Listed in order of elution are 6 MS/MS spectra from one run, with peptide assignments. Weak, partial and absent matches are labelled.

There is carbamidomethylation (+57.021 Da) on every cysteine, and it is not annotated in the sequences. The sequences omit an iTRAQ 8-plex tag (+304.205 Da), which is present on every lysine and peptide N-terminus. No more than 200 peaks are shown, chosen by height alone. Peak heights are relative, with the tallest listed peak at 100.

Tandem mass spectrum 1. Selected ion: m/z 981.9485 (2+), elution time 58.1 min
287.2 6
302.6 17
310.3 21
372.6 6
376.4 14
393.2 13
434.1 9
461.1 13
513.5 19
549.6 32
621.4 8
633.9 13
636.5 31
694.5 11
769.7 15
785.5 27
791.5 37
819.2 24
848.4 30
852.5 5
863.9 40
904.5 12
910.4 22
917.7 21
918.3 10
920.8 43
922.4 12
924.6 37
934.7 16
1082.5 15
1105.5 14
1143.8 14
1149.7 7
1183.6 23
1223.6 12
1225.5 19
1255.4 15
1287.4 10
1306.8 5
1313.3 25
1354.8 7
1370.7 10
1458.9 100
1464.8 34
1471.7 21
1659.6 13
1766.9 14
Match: unassigned

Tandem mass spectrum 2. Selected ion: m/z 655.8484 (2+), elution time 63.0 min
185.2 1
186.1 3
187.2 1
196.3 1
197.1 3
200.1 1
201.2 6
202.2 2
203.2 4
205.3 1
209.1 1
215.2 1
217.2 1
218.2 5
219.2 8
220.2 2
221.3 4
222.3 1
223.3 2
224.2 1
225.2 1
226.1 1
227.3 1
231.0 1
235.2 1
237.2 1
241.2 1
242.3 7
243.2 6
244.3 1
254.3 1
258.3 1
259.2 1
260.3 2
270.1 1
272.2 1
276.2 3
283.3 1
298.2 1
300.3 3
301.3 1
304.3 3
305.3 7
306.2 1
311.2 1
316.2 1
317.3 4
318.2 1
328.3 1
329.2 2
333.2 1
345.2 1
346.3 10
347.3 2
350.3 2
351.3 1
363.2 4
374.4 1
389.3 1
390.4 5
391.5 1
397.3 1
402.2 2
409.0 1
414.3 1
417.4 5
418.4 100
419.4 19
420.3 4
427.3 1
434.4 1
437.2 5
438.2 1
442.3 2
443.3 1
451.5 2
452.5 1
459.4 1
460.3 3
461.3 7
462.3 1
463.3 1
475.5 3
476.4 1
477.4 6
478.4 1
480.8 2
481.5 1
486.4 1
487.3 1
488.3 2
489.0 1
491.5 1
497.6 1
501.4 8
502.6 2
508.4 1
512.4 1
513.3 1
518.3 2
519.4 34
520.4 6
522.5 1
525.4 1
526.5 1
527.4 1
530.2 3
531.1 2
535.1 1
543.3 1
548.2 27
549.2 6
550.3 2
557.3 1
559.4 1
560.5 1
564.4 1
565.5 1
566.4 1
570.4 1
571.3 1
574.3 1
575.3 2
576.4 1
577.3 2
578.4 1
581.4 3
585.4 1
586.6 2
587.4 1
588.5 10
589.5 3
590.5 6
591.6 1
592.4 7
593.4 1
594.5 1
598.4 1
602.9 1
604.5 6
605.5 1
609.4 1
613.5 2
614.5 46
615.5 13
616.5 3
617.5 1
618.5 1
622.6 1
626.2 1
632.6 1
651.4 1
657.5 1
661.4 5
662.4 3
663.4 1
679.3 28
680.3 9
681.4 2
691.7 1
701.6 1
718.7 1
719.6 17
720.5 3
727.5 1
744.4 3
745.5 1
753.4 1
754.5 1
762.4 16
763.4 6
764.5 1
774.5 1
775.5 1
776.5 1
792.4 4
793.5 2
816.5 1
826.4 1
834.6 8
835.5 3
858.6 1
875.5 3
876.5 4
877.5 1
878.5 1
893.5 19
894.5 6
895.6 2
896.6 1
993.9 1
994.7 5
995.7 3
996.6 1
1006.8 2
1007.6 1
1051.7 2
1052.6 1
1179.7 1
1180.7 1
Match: ITISDCGQL
Chance of being right: 99%
Lower-ranked matches: none in contention
Fragment ions: [(260.3, "y2"), (317.3, "y3"), (477.4, "y4"), (592.4, "y5"), (679.3, "y6"), (792.4, "y7"), (893.5, "y8"), (418.4, "b1"), (519.4, "b2"), (719.6, "b4"), (834.6, "b5"), (994.7, "b6"), (1051.7, "b7"), (242.3, "y2-H2O"), (300.3, "y3-NH3"), (460.3, "y4-NH3"), (661.4, "y6-H2O"), (875.5, "y8-H2O"), (876.5, "y8-NH3"), (501.4, "b2-H2O"), (614.5, "b3-H2O"), (390.4, "a1"), (604.5, "a3"), (419.4, "b1 iso1"), (478.4, "y4 iso1"), (502.6, "b2-H2O iso1"), (520.4, "b2 iso1"), (593.4, "y5 iso1"), (615.5, "b3-H2O iso1"), (680.3, "y6 iso1"), (720.5, "b4 iso1"), (793.5, "y7 iso1"), (835.5, "b5 iso1"), (877.5, "y8-NH3 iso1"), (894.5, "y8 iso1"), (995.7, "b6 iso1"), (1052.6, "b7 iso1")]

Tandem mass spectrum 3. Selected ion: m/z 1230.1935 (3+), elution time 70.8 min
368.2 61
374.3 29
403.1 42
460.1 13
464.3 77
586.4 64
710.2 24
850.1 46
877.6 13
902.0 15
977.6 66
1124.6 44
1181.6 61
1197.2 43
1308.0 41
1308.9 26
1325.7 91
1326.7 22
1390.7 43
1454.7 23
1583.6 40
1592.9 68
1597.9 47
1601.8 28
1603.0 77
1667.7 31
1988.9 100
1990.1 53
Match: CLCPSCGTENIYDNVFEGSGM[+15.9949]DM[+15.9949]EPSLNR
Chance of being right: 90%
Lower-ranked matches: none in contention
Fragment ions: [(586.4, "y5"), (977.6, "y8"), (1124.6, "y9"), (1181.6, "y10"), (1325.7, "y12"), (1454.7, "y13"), (1601.8, "y14"), (1988.9, "b14"), (1326.7, "y12 iso1"), (1990.1, "b14 iso1")]

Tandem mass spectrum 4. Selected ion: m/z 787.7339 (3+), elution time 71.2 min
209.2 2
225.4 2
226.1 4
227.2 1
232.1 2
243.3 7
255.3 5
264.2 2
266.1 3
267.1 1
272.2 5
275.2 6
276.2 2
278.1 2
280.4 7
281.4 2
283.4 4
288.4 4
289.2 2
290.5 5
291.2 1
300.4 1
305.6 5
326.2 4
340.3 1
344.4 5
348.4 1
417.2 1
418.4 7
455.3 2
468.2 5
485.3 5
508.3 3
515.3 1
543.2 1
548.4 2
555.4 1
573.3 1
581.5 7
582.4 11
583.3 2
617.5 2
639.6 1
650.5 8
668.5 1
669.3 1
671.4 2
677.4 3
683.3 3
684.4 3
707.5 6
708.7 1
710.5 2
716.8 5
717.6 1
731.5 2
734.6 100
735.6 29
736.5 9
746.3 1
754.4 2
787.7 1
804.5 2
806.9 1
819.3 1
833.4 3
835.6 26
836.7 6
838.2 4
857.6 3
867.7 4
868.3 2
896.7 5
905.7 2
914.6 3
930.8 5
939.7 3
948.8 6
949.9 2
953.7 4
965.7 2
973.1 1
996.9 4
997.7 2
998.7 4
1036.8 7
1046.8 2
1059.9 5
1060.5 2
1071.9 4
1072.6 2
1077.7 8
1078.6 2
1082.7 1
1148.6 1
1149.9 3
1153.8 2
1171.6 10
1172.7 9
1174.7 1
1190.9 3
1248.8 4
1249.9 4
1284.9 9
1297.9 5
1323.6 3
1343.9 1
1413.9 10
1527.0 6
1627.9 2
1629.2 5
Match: no confident match

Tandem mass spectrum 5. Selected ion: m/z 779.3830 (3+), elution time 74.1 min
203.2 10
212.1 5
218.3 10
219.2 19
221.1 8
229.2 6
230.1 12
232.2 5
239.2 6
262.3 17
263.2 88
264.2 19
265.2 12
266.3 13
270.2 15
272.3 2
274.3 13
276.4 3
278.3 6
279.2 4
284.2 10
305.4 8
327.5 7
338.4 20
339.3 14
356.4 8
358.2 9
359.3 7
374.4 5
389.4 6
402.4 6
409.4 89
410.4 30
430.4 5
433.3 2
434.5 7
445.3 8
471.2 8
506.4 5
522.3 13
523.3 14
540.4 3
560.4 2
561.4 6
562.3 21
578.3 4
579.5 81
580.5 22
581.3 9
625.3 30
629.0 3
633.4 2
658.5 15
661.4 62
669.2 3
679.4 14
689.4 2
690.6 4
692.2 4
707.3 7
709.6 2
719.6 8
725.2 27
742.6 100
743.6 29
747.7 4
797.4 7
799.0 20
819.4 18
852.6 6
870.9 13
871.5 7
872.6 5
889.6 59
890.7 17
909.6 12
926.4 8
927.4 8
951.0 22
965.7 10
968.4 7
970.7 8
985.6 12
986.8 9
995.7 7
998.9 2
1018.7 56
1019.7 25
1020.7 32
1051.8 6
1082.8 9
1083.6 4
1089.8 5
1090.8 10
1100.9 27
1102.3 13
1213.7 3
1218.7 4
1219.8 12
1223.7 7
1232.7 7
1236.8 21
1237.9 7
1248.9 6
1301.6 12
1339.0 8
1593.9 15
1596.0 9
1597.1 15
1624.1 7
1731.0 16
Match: ENIDIEAFDNEYGLAYR
Chance of being right: 99%
Lower-ranked matches: none in contention
Fragment ions: [(338.4, "y2"), (409.4, "y3"), (522.3, "y4"), (579.5, "y5"), (742.6, "y6"), (871.5, "y7"), (985.6, "y8"), (434.5, "b1"), (661.4, "b3"), (889.6, "b5"), (1018.7, "b6"), (1089.8, "b7"), (1236.8, "b8"), (561.4, "y5-H2O"), (1218.7, "b8-H2O"), (410.4, "y3 iso1"), (580.5, "y5 iso1"), (743.6, "y6 iso1"), (890.7, "b5 iso1"), (986.8, "y8 iso1"), (1019.7, "b6 iso1"), (1237.9, "b8 iso1")]

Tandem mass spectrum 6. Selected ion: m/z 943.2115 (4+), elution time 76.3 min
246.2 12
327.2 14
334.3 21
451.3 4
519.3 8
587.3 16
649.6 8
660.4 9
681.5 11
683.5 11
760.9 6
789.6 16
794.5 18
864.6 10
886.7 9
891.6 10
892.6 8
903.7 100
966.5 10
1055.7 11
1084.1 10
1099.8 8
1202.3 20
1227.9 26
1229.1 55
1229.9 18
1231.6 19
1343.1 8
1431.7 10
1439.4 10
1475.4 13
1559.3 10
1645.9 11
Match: ELLENPVQPINDM[+15.9949]SYFGCLDSVM[+15.9949]ENSK
Chance of being right: 90%
Lower-ranked matches: none in contention
Fragment ions: [(451.3, "y1"), (327.2, "y3^2+"), (660.4, "b3"), (789.6, "b4"), (903.7, "b5"), (1099.8, "b7"), (1227.9, "b8"), (886.7, "b5-NH3"), (519.3, "a2")]

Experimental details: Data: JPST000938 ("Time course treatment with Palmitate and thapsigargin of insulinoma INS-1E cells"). The sample is from Rattus rattus. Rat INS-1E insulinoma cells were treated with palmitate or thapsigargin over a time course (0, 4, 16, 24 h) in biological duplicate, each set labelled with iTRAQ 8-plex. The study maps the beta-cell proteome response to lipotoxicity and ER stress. The sample: material: INS-1E insulinoma cells; strain: INS-1E. Proteins were digested with trypsin. Fragmentation was carried out by CID, with LTQ Orbitrap Velos as the instrument. Low-resolution MS/MS; allow 0.5 m/z on fragment masses.